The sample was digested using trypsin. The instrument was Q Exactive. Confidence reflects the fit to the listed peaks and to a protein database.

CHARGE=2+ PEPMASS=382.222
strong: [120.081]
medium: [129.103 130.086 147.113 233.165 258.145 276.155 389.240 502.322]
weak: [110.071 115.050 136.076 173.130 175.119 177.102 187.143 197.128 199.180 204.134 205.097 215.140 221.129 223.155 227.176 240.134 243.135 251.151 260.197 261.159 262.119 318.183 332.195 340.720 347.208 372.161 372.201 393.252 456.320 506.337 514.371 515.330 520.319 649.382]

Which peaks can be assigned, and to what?
y(1) +K 147.113
y(2) +E 276.155
y(3) +L 389.240
y(4) +I 502.322
b(2) +GG 115.050
b(3) +F 262.119
y(1)-H2O 129.103
y(1)-NH3 130.086
y(2)-H2O 258.145
GF-CO internal 177.102
IL-CO internal 199.180
GF internal 205.097
LE-CO internal 215.140
IL internal 227.176
FI-CO internal 233.165
LE internal 243.135
FI internal 261.159
GFI internal 318.183
imm F 120.081

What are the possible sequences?
GGFILEK
How sure: high

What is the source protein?
GB1/RHD3-type G domain-containing protein (A0A3Q7FU49), residues 1114 to 1120 (not unique: other genes encoding it, 2).

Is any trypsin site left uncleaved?
No missed cleavages.